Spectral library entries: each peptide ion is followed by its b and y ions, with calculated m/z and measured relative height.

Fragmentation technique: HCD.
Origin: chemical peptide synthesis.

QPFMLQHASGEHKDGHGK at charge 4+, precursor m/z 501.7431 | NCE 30
-----
(630.297, 100) <y12²⁺>
(500.915, 81) <y14³⁺>
(544.595, 71) <y15³⁺>
(561.768, 65) <y11²⁺>
(593.618, 63) <y16³⁺>
(420.534, 44) <y12³⁺>
(389.701, 42) <y7²⁺>
(526.249, 37) <y10²⁺>
(513.242, 35) <y5>
(619.953, 29) <b17³⁺>
(750.869, 25) <y14²⁺>
(204.134, 21) <y2>
(641.337, 21) <y6>
(694.327, 19) <y13²⁺>
(398.215, 15) <y4>
(147.113, 12) <y1>
(321.172, 12) <y6²⁺>
(482.733, 10) <y9²⁺>
(625.969, 8) <y17³⁺>
(816.389, 8) <y15²⁺>
(1051.492, 8) <y10>
(463.220, 4) <y13³⁺>
(778.395, 4) <y7>
(341.193, 2) <y3>
(454.223, 2) <y8²⁺>
-----

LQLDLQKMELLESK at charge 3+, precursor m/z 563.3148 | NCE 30
-----
(723.897, 100) <y12²⁺>
(242.150, 49) <b2>
(234.145, 35) <y2>
(667.355, 28) <y11²⁺>
(609.842, 24) <y10²⁺>
(787.927, 23) <y13²⁺>
(849.439, 22) <y7>
(147.113, 16) <y1>
(977.534, 16) <y8>
(718.398, 15) <y6>
(476.271, 9) <y4>
(589.356, 9) <y5>
(470.261, 8) <b4>
(363.187, 6) <y3>
(489.270, 6) <y8²⁺>
(553.300, 3) <y9²⁺>
(1105.592, 3) <y9>
(355.234, 2) <b3>
(583.345, 2) <b5>
(711.404, 2) <b6>
(1333.703, 2) <y11>
-----

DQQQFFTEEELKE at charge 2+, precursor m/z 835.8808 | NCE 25
-----
(1024.483, 100) <y8>
(1171.552, 91) <y9>
(244.093, 81) <b2>
(276.155, 69) <y2>
(877.415, 61) <y7>
(372.151, 52) <b3>
(647.278, 47) <b5>
(500.210, 42) <b4>
(1299.610, 42) <y10>
(1427.669, 33) <y11>
(714.338, 31) <y11²⁺>
(776.367, 29) <y6>
(794.347, 23) <b6>
(389.239, 21) <y3>
(518.282, 18) <y4>
(1153.480, 11) <b9>
(1395.606, 11) <b11>
-----

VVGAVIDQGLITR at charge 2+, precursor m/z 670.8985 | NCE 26
-----
(915.526, 100) <y8>
(1142.653, 81) <y11>
(327.203, 62) <b4>
(802.442, 60) <y7>
(1014.594, 48) <y9>
(199.144, 32) <b2>
(426.271, 29) <b5>
(256.166, 22) <b3>
(687.415, 20) <y6>
(559.356, 17) <y5>
(276.167, 11) <y2>
(389.251, 11) <y3>
(621.364, 11) <y12²⁺>
(539.355, 9) <b6>
(571.830, 9) <y11²⁺>
(1085.631, 7) <y10>
(507.801, 5) <y9²⁺>
(458.267, 4) <y8²⁺>
(502.335, 4) <y4>
(175.119, 3) <y1>
(654.382, 3) <b7>
(952.546, 3) <b10>
(782.441, 2) <b8>
(839.462, 2) <b9>
(1241.721, 2) <y12>
(543.319, 1) <y10²⁺>
(1065.630, 1) <b11>
-----

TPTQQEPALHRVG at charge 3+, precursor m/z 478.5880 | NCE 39
-----
(749.442, 100) <y7>
(468.268, 86) <y4>
(581.352, 57) <y5>
(652.389, 41) <y6>
(331.209, 30) <y3>
(375.224, 28) <y7²⁺>
(199.108, 22) <b2>
(234.638, 21) <y4²⁺>
(556.273, 14) <b5>
(685.315, 14) <b6>
(878.484, 13) <y8>
(1006.543, 13) <y9>
(291.180, 10) <y5²⁺>
(428.214, 10) <b4>
(300.155, 4) <b3>
(326.698, 4) <y6²⁺>
(618.328, 3) <y11²⁺>
(1134.601, 1) <y10>
-----

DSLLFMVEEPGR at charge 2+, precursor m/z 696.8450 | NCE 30
-----
(964.456, 100) <y8>
(817.387, 64) <y7>
(316.150, 44) <b3>
(686.347, 40) <y6>
(587.278, 32) <y5>
(329.193, 25) <y3>
(1077.540, 22) <y9>
(429.234, 18) <b4>
(458.236, 17) <y4>
(576.303, 7) <b5>
(203.066, 6) <b2>
(175.119, 3) <y1>
(707.343, 3) <b6>
-----